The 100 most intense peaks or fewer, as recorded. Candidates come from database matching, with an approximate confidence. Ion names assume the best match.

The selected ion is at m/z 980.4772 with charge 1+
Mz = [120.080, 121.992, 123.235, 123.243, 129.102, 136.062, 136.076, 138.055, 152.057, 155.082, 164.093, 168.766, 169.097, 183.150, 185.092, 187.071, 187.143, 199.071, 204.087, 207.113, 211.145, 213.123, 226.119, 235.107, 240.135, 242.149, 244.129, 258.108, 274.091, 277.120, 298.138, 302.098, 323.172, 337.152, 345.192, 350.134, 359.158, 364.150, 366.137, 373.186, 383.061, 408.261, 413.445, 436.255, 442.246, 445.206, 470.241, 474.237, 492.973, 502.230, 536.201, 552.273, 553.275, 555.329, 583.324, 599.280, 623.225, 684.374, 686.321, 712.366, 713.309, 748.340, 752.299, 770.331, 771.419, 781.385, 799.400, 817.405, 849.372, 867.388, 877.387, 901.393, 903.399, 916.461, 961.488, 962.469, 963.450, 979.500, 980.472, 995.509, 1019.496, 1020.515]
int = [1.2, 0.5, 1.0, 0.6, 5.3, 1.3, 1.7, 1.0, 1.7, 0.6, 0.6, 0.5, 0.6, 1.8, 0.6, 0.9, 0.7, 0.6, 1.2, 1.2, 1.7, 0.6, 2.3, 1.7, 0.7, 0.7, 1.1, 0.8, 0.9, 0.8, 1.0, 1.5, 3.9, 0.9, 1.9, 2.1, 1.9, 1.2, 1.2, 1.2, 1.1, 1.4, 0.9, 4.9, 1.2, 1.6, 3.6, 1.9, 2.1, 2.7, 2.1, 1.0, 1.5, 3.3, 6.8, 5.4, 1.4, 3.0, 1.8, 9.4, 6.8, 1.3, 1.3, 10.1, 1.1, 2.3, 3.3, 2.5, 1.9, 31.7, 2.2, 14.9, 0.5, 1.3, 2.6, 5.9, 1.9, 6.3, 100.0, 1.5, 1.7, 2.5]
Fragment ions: 713.309 [y6], 770.331 [y7 +G], 867.388 [y8 +P], 211.145 [b2 +LP], 436.255 [b5 +GPA], 583.324 [b6 +F], 712.366 [b7 +E], 799.400 [b8 +S], 849.372 [y8-H2O], 781.385 [b8-H2O], 183.150 [a2], 408.261 [a5], 555.329 [a6], 684.374 [a7], 962.469 [parent-H2O], 963.450 [parent-NH3], 980.472 [parent], 155.082 [internal PG], 169.097 [internal PA], 226.119 [internal GPA], 277.120 [internal FE], 323.172 [internal PGPA], 364.150 [internal FES], 373.186 [internal GPAF], 445.206 [internal PAFE], 470.241 [internal PGPAF], 599.280 [internal PGPAFE], 120.080 [Imm-F], 136.076 [Imm-Y]
Likeliest peptide: LPGPAFESY
Probability correct: 99%
Molecular formula: C47H65N9O14
Calculated monoisotopic mass: 979.4651 Da
Mass error: +4.9 ppm
Bonds covered: 7 of 8
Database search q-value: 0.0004
Precursor neutral mass: 979.470 Da

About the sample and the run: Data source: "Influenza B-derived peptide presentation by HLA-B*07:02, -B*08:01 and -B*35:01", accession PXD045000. The sample analysed here came from Homo sapiens. Recorded for this sample: strain: C1R.B*35:01; material: B-lymphoblastoid cells; genotype: transfected with HLA-B*35:01; treatment: uninfected; extract: HLA class I peptides immunopurified with W6/32 antibody; fraction: pool 9. The peptides were analyzed without enzymatic digestion. MS/MS acquired on Q Exactive.